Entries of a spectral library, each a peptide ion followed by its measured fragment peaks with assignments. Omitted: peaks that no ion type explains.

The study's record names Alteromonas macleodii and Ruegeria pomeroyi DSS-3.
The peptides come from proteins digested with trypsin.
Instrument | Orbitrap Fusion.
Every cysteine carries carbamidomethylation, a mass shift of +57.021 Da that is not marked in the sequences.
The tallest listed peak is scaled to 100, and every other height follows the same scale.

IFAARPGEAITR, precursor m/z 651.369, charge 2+
157.134 8 internal AI-CO
158.092 14 y1-NH3+
175.119 90 y1+
185.129 8 internal AI
219.112 8 internal FA
233.165 50 a2+
259.139 24 y2-NH3+
261.160 42 b2+
276.167 7 y2+
332.195 20 b3+
355.162 7 internal PGEA
460.291 30 y4+
559.333 29 b5+
642.367 16 parent-H2O++
642.866 24 parent-H2O++ iso1
743.404 100 y7+
842.451 29 b8+
882.475 10 y8-NH3+
913.490 21 b9+
953.522 16 y9-NH3+
998.582 19 a10+
1024.556 39 y10-NH3+
1026.571 18 b10+
1127.623 11 b11+
1128.635 13 b11+ iso1
1171.631 15 y11-NH3+
Certainty: 0.99

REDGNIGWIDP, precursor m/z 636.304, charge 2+
159.091 80 imm(W)
201.123 4 internal ID-CO
213.087 27 y2-H2O+
216.113 10 internal GW-CO
229.118 12 internal ID
231.097 99 y2+
244.108 28 internal GW
286.151 4 b2+
357.192 5 internal IGW
371.677 3 b7++
401.177 31 b3+
458.199 3 b4+
464.717 7 b8++
472.219 3 internal GWID
544.249 3 a5+
555.216 5 b5-NH3+
572.242 31 b5+
627.292 4 parent-H2O++
657.330 29 a6+
685.325 26 b6+
714.354 7 a7+
725.320 7 b7-NH3+
742.346 100 b7+
900.431 46 a8+
911.401 6 b8-NH3+
928.426 78 b8+
1013.514 71 a9+
1041.510 36 b9+
1139.511 9 b10-NH3+
1156.536 76 b10+
Certainty: 0.99